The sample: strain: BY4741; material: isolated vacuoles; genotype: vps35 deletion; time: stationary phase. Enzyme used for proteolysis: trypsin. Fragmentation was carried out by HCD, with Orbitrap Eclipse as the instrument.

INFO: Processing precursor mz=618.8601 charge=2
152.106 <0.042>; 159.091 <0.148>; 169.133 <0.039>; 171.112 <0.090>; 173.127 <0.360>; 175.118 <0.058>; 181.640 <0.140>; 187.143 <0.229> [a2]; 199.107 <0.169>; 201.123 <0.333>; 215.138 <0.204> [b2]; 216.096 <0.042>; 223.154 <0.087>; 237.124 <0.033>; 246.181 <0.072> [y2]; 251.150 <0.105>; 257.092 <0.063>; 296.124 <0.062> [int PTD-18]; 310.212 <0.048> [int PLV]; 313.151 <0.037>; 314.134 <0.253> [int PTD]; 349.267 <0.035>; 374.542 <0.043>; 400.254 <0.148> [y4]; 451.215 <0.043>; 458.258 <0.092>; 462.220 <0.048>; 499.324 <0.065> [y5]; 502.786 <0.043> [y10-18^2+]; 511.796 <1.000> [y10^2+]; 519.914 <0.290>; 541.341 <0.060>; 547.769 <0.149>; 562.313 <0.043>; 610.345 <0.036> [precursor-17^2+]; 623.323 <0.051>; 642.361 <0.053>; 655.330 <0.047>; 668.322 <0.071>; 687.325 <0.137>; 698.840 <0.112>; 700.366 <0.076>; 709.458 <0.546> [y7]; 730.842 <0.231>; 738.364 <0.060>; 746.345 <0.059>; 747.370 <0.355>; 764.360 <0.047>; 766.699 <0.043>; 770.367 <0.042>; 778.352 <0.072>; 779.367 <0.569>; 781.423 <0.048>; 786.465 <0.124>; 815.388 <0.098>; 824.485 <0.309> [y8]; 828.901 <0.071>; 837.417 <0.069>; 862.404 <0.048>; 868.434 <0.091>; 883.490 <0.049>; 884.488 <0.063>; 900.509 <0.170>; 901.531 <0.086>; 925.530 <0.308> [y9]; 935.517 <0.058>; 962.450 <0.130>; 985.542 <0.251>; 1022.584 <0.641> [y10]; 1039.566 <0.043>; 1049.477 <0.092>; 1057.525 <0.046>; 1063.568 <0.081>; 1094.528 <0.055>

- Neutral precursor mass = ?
  1235.706 Da, from (m/z − 1.00728) × 2.

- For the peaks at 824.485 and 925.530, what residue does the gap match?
  The spacing comes out at 101.045. That corresponds to threonine (T), residue mass 101.048.

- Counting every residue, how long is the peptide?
  The peptide has 12 residues.

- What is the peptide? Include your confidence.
  LTPTDPLVGPVK (99%)